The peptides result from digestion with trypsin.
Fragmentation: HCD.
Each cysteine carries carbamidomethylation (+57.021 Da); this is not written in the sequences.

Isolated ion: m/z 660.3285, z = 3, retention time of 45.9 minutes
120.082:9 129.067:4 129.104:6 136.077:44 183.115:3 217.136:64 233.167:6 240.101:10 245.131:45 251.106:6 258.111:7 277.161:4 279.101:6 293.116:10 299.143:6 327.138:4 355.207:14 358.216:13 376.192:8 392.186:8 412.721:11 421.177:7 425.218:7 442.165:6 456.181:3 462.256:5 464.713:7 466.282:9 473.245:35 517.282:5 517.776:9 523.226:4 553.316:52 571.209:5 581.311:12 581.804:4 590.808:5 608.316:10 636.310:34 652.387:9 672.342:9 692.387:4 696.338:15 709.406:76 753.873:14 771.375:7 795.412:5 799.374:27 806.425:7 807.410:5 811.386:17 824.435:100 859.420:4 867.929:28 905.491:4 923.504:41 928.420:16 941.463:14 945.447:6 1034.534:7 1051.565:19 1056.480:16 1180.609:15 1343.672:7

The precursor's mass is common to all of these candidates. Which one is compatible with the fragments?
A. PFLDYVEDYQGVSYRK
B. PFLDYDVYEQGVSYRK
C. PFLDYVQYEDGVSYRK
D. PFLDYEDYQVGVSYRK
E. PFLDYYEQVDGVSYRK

Chosen: E (PFLDYYEQVDGVSYRK). For the b and y ions, the match counts are 16 for A, 16 for B, 18 for C, 16 for D and 26 for E.

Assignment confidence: 0.99
Annotation: y7 = 824.44, y6 = 709.41, a2 = 217.14, y4 = 553.32, b2 = 245.13, immonium Y = 136.08, y8 = 923.50, b4 = 473.25, b5 = 636.31, y14++ = 867.93, b6 = 799.37, y9 = 1051.57, y13++ = 811.39, b8 = 1056.48, b7 = 928.42, y10 = 1180.61, y6++ = 355.21, y15++ = 941.46, y12++ = 753.87, b3 = 358.22, y7++ = 412.72, EQ-H2O internal = 240.10, a5 = 608.32, YE internal = 293.12, y5 = 652.39, immonium F = 120.08, y11++ = 672.34, y3 = 466.28, y9-NH3++ = 517.78, LDY internal = 392.19, FLD internal = 376.19, y9-NH3 = 1034.53, a6 = 771.38, y11 = 1343.67, EQ internal = 258.11, YEQ internal = 421.18, y7-H2O = 806.43, y1-H2O = 129.10, YY-CO internal = 299.14, SY internal = 251.11, DYY internal = 442.17, DY internal = 279.10, y8++ = 462.26, y9-H2O++ = 517.28, y7-NH3 = 807.41, DYYE internal = 571.21, y10++ = 590.81, y10-H2O++ = 581.80, YY internal = 327.14, y6-NH3 = 692.39, y8-H2O = 905.49, y14-NH3++ = 859.42, y4++ = 277.16, YYE internal = 456.18